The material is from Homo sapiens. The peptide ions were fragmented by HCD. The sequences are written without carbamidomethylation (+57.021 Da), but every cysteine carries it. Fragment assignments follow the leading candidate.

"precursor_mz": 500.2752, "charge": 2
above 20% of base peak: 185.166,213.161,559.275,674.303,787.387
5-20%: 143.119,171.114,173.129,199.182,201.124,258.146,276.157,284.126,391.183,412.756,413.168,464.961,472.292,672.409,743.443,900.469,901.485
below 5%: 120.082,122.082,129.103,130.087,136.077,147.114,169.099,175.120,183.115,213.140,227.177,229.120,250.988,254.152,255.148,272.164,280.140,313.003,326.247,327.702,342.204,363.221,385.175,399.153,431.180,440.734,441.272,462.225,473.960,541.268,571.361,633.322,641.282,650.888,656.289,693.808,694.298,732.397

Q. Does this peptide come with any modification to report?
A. No, nothing to report.

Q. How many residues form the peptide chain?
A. Residue count: 9.

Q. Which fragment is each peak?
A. y1 +K (147.114); y2 +E (276.157); y3 +D (391.183); y4 +A (462.225); y5 +P (559.275); y5^2 (280.140); y6 +D (674.303); y7 +L (787.387); y8 +L (900.469); b2 +VL (213.161); b3 +L (326.247); b4 +D (441.272); y1-H2O (129.103); y1-NH3 (130.087); y2-H2O (258.146); y5-H2O (541.268); y6-H2O (656.289); a2 (185.166); int(PA) (169.099); int(LL-CO) (199.182); int(LD-CO) (201.124); int(LL) (227.177); int(LD) (229.120); int(DPA) (284.126); int(LLD) (342.204); int(DPAD) (399.153); int(PADE) (413.168)

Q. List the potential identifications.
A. VLLDPADEK
Posterior probability: 0.99

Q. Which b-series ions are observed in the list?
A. b2, b3 and b4.

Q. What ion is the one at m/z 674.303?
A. m/z 674.303: y6, the last 6 residues (DPADEK), charge 1+.

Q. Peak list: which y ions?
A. y1, y2, y3, y4, y5, y6, y7 and y8.

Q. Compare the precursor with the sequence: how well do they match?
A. The m/z calculates to 500.2715, so the error is +7.4 ppm.